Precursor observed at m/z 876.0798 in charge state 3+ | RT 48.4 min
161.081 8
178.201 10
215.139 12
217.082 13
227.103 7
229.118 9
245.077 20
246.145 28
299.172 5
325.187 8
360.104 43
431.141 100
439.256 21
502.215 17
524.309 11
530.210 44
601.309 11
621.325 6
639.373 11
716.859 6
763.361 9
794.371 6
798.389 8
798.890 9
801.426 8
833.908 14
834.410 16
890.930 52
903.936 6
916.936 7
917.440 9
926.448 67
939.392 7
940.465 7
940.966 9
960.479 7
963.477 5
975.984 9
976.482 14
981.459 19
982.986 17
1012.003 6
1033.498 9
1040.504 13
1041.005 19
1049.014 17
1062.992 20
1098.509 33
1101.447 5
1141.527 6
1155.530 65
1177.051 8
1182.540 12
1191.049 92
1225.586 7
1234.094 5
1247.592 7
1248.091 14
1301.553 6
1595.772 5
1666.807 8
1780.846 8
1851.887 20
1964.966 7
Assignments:
mz,ion
431.141,b4
1191.049,b22++
1155.530,b21++
530.210,b5
360.104,b3
1098.509,b20++
246.145,y2
245.077,b2
1062.992,b19++
1041.005,y19-NH3++ isotope
981.459,b18++
1049.014,y19++
502.215,a5
1248.091,b23++ isotope
1040.504,y19-NH3++
217.082,a2
1182.540,b22-NH3++
229.118,y2-NH3
917.440,b17++ isotope
325.187,int. VPAG
1247.592,b23++
916.936,b17++
794.371,y7
299.172,y3-H2O
Shortlist: {"DEDAVPAGVKVEEINHEEYANALN": "strong"}
Monoisotopic mass: 2625.2195 Da | Precursor mass error: -0.7 ppm | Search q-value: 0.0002 | From protein: Plastocyanin (LOC112274486, A9RT82) | Protein positions: 112-135 | Neutral mass: 2625.218 Da | Order not shown by the fragments: D1-E2, P6-E17

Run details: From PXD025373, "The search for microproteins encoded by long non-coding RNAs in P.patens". Organism: Physcomitrium patens. Conditions of this sample: material: gametophore; extract: endogenous peptides. Protease digestion: not performed. Instrument and fragmentation method: Q Exactive HF, HCD.